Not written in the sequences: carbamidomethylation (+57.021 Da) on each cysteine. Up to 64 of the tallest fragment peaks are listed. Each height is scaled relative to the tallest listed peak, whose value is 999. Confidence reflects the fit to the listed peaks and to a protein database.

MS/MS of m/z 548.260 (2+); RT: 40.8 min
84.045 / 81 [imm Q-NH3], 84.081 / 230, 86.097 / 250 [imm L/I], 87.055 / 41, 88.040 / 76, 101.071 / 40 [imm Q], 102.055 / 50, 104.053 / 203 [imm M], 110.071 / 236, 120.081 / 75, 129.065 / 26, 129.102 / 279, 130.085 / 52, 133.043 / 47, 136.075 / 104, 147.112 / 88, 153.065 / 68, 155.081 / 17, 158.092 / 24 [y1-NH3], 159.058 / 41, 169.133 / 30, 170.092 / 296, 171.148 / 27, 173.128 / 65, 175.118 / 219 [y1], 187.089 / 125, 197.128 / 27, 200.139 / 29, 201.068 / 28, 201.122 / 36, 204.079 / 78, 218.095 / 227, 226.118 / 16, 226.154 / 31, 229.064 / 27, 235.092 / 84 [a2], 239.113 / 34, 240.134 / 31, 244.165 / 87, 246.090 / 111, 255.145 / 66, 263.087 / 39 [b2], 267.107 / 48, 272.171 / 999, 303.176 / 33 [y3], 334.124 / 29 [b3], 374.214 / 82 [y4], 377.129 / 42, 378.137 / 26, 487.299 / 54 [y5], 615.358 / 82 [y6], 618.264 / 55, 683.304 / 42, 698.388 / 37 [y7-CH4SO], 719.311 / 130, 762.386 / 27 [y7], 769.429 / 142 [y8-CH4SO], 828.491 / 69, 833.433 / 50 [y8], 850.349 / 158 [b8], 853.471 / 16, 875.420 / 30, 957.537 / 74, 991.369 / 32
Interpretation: MMAM[+15.9949]QIAGAR
ID confidence: 0.99
Modified residues: oxidation on M4
Chemical formula: C43H78N14O13S3
Theoretical neutral mass: 1094.5035 Da
Bonds covered: 8 of 9
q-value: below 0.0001
From protein: Plasminogen receptor (KT) (MEDL_8679, A0A8S3QFW2)
Location: 42-51
Organism: Mytilus edulis

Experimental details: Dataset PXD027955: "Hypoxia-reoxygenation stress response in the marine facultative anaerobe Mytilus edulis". Derived from Mytilus edulis. The proteins underwent trypsin digestion. Analysis was carried out on Q Exactive.